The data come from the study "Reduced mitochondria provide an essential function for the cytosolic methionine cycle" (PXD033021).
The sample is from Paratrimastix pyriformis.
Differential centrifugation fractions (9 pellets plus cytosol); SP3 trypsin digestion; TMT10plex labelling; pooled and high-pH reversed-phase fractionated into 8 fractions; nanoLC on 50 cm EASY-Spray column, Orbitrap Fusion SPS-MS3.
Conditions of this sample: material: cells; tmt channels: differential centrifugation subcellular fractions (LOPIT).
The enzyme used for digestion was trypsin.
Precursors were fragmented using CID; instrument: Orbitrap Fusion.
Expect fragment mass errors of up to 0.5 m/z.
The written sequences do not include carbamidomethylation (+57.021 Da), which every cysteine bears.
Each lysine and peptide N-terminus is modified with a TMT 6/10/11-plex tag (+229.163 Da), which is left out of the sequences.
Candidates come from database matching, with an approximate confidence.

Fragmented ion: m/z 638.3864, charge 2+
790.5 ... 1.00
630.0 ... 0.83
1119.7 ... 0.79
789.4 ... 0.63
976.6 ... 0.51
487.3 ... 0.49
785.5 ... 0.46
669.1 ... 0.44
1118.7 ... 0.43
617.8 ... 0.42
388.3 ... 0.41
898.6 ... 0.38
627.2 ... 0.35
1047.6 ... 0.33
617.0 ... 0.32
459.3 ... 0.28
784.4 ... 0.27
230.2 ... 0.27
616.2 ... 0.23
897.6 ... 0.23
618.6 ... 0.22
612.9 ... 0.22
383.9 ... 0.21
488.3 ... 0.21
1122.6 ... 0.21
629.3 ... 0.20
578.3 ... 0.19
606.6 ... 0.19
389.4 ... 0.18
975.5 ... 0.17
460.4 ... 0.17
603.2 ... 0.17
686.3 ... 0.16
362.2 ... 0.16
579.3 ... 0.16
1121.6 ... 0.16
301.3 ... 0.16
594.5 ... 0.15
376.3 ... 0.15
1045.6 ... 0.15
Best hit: ASVPTVIFGR - 98%
Modified residues: only the fixed ones | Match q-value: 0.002 | Taxon: Paratrimastix pyriformis | Stretches of unproven order: P4-V6, F8-R10
What each peak is:
790.5 ... 1.00 "?"
630.0 ... 0.83 "?"
1119.7 ... 0.79 "?"
789.4 ... 0.63 "y7"
976.6 ... 0.51 "?"
487.3 ... 0.49 "b3"
785.5 ... 0.46 "?"
669.1 ... 0.44 "?"
1118.7 ... 0.43 "?"
617.8 ... 0.42 "?"
388.3 ... 0.41 "b2"
898.6 ... 0.38 "?"
627.2 ... 0.35 "?"
1047.6 ... 0.33 "?"
617.0 ... 0.32 "?"
459.3 ... 0.28 "a3"
784.4 ... 0.27 "b6"
230.2 ... 0.27 "?"
616.2 ... 0.23 "?"
897.6 ... 0.23 "b7"
618.6 ... 0.22 "?"
612.9 ... 0.22 "?"
383.9 ... 0.21 "?"
488.3 ... 0.21 "?"
1122.6 ... 0.21 "?"
629.3 ... 0.20 "parent-H2O++"
578.3 ... 0.19 "?"
606.6 ... 0.19 "?"
389.4 ... 0.18 "?"
975.5 ... 0.17 "y9"
460.4 ... 0.17 "?"
603.2 ... 0.17 "?"
686.3 ... 0.16 "?"
362.2 ... 0.16 "y3-NH3"
579.3 ... 0.16 "?"
1121.6 ... 0.16 "?"
301.3 ... 0.16 "b1"
594.5 ... 0.15 "?"
376.3 ... 0.15 "?"
1045.6 ... 0.15 "?"